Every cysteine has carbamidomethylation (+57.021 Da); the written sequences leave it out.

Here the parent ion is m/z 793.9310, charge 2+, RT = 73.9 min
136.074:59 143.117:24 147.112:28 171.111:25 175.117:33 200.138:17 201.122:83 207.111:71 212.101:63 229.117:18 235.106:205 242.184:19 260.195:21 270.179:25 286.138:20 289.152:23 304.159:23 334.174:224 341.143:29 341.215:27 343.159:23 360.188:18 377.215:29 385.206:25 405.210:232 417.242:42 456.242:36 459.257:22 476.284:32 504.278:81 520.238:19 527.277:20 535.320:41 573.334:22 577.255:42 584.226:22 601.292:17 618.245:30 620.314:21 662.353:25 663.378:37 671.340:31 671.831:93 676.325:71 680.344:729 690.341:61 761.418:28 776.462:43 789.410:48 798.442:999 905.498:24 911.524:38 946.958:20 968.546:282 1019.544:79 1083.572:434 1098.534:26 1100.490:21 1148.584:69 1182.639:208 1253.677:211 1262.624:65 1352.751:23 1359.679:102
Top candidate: AYVAVDGIPQGVLER (prob. 99%)
Precursor mass error: +0.7 ppm
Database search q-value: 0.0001
From protein: Beta-galactosidase (GLB1, P16278)
Residues: 443-457
Neutral mass: 1585.847 Da
Matched peaks:
ion	m/z
y1	175.117
y2	304.159
y3	417.242
y5	573.334
y7	798.442
y8	911.524
y9	968.546
y10	1083.572
y11	1182.639
y12	1253.677
y13	1352.751
b2	235.106
b3	334.174
b4	405.210
b5	504.278
b7	676.325
b8	789.410
b6-H2O	601.292
a2	207.111
a4	377.215
a5	476.284
a8	761.418
internal VA-CO	143.117
internal VA	171.111
internal VAV	270.179
internal AVD	286.138
internal AVDG	343.159
internal VAVD	385.206
imm(Y)	136.074

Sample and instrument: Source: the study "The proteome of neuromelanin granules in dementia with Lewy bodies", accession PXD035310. The biological material was derived from Homo sapiens. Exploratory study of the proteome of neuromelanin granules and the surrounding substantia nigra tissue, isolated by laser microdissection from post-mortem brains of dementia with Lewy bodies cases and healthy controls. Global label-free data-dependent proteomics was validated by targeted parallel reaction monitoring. Digestion was done with trypsin. Fragmentation by HCD; spectra measured on Orbitrap Fusion Lumos.